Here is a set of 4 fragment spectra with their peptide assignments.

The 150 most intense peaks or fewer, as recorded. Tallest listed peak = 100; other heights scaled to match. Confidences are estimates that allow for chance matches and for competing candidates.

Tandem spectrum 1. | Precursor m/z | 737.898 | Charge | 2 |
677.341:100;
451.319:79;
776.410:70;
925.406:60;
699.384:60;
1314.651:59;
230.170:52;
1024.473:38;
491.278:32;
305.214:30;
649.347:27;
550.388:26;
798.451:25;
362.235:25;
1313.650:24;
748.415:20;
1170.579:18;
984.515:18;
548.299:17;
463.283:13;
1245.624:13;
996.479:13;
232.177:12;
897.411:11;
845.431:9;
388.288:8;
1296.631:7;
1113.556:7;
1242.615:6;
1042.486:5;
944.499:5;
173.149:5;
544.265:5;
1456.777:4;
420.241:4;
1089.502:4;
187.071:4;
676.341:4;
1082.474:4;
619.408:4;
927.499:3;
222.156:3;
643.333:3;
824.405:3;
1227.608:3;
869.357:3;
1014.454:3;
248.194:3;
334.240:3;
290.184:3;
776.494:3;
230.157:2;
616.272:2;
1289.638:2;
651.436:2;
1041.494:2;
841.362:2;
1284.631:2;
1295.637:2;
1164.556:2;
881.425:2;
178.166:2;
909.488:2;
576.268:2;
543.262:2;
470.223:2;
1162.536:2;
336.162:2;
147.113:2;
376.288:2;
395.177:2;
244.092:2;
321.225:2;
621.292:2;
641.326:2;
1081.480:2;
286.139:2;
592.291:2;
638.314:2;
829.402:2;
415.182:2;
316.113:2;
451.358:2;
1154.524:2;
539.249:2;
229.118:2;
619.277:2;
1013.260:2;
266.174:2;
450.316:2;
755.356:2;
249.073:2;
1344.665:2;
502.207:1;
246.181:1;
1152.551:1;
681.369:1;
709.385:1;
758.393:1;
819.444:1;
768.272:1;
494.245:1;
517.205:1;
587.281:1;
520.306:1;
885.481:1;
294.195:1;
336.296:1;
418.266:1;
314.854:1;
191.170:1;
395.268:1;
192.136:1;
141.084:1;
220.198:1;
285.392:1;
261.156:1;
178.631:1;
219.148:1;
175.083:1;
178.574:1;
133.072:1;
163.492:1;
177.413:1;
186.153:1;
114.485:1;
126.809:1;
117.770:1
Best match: [+304.2071]-GEGEVC[+45.9877]VK[+304.2071] - fairly high, 90%
Fragment ions:
187.071,int EG
229.118,int EV
249.073,int VC[+45.9877]
286.139,int GEV
305.214,whole tag
316.113,int EGE
334.240,a1
362.235,b1
415.182,int EGEV
451.319,y1
463.283,a2
491.278,b2
520.306,a3
548.299,b3
550.388,y2
649.347,a4
677.341,b4
681.369,y3-H2O
699.384,y3
748.415,a5
758.393,b5-H2O
776.410,b5
798.451,y4
897.411,a6
909.488,y5-H2O
925.406,b6
927.499,y5
984.515,y6
996.479,a7
1024.473,b7
1113.556,y7

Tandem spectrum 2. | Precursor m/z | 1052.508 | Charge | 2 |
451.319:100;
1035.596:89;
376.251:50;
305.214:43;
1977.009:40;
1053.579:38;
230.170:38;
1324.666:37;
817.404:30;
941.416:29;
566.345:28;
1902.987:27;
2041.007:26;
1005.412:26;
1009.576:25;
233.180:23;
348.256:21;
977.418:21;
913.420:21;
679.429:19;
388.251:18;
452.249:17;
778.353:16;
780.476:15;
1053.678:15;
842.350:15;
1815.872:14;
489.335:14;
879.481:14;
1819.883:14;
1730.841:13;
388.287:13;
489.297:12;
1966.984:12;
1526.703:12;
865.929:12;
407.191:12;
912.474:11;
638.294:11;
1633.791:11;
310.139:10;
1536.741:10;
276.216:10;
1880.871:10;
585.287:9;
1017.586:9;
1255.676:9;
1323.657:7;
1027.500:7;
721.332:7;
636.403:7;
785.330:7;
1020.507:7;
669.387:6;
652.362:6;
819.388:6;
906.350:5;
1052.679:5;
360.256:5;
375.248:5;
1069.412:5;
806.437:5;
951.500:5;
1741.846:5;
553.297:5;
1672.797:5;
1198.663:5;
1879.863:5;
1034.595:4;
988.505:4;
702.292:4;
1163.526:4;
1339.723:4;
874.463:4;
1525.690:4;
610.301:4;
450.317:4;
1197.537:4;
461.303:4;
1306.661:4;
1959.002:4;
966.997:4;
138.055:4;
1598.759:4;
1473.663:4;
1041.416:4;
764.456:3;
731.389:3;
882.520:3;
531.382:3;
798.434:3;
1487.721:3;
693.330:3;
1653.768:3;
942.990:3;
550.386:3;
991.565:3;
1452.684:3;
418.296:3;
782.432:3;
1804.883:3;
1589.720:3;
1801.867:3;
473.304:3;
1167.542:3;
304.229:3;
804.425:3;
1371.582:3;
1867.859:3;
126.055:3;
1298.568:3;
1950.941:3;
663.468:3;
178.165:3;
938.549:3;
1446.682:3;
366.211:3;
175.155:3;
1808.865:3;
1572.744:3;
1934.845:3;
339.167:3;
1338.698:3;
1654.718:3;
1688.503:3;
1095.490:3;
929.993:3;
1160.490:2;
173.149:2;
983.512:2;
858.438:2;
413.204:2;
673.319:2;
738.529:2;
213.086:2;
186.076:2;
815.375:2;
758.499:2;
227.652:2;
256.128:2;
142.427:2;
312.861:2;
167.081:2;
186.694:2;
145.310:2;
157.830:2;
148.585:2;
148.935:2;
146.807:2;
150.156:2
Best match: [+304.2071]-M[+15.9949]TC[+45.9877]M[+15.9949]GYPGTTLDK[+304.2071] - fairly high, 90%
Fragment ions:
256.128,int PGT
305.214,whole tag
451.319,y1
452.249,b1
489.297,b2-CH4SO
553.297,b2
566.345,y2
585.287,int PGTTLD
638.294,b3-CH4SO
679.429,y3
702.292,b3
780.476,y4
785.330,b4-CH4SO
842.350,b5-CH4SO
906.350,b5
938.549,y6
1005.412,b6-CH4SO
1017.586,y7-H2O
1020.507,parent-CH4SO(2+)
1035.596,y7
1041.416,a6
1069.412,b6
1198.663,y8
1255.676,y9
1487.721,y11-CH4SO

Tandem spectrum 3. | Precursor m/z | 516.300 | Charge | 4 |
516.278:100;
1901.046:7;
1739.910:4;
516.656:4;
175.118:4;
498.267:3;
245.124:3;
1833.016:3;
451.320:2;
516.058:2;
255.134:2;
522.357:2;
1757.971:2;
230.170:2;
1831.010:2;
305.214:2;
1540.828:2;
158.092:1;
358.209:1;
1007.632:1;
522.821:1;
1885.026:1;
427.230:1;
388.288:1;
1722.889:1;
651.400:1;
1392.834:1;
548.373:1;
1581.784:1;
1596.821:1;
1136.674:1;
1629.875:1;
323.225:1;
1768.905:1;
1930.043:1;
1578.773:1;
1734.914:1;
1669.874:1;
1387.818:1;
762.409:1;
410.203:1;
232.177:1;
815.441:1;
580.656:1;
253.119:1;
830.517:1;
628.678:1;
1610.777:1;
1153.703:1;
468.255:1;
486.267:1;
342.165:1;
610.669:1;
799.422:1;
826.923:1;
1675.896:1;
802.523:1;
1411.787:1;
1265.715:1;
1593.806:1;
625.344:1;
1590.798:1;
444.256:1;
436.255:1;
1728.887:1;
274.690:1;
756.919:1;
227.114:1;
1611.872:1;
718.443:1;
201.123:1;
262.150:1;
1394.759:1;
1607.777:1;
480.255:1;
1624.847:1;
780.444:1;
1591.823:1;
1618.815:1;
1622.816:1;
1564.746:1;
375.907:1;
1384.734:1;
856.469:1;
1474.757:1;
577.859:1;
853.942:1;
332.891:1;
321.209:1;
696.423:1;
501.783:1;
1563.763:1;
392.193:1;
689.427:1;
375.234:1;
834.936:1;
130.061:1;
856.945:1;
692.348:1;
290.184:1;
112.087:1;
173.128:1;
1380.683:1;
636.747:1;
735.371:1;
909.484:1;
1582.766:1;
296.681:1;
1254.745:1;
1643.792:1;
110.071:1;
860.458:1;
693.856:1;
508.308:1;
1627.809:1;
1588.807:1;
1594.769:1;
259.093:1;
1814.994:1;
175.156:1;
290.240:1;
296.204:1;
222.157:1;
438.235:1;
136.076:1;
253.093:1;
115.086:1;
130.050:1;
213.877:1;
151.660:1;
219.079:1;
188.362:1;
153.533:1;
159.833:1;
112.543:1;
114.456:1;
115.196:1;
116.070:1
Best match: [+304.2071]-MRK[+304.2071]EEEEAK[+304.2071] - fairly high, 90%
Fragment ions:
112.087,immonium R-NH3
296.681,b2(2+)
305.214,whole tag
436.255,b1
451.320,y1
522.357,y2
651.400,y3
762.409,b7-NH3(2+)
780.444,y4
909.484,y5
1007.632,b3-NH3
1136.674,b4-NH3
1153.703,b4
1265.715,b5-NH3
1394.759,b6-NH3
1411.787,b6
1540.828,b7
1611.872,b8

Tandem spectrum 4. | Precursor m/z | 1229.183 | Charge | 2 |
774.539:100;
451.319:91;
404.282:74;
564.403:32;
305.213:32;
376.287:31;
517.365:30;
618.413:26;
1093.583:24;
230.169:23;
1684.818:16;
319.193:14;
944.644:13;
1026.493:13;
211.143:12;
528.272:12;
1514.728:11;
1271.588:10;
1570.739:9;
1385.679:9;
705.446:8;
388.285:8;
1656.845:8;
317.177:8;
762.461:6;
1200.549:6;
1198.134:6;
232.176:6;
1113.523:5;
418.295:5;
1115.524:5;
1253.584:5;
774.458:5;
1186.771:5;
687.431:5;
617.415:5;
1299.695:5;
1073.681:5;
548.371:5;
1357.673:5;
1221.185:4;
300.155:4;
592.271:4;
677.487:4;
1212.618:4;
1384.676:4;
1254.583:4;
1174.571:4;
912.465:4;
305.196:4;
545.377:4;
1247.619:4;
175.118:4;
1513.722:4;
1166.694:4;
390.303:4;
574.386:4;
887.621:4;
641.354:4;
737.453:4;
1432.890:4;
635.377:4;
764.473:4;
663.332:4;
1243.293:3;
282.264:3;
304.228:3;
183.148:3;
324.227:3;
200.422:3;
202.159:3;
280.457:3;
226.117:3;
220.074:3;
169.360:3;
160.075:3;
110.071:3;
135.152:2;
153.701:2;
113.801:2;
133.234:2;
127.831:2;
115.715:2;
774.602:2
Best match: [+304.2071]-VLTSGC[+45.9877]DSSALEGLPLIK[+304.2071] - fairly high, 90%
Fragment ions:
135.152,reporter
183.148,int LP-CO
211.143,int LP
300.155,int LEG
305.213,whole tag
324.227,int LPL
376.287,a1
404.282,b1
451.319,y1
517.365,b2
564.403,y2
618.413,b3
677.487,y3
687.431,b4-H2O
705.446,b4
762.461,b5
774.539,y4
887.621,y5
944.644,y6
1026.493,b7
1073.681,y7
1113.523,b8
1186.771,y8
1200.549,b9
1253.584,b10-H2O
1254.583,b10-H2O 13C
1271.588,b10
1384.676,b11
1513.722,b12
1570.739,b13

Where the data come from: Source species: Mus musculus. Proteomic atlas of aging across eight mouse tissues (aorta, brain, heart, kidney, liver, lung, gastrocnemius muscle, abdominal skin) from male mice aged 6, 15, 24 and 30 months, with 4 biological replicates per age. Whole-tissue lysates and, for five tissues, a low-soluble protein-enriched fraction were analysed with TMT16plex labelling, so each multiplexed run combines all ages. Protease used: trypsin. What were the spectra measured on? Orbitrap Fusion Lumos.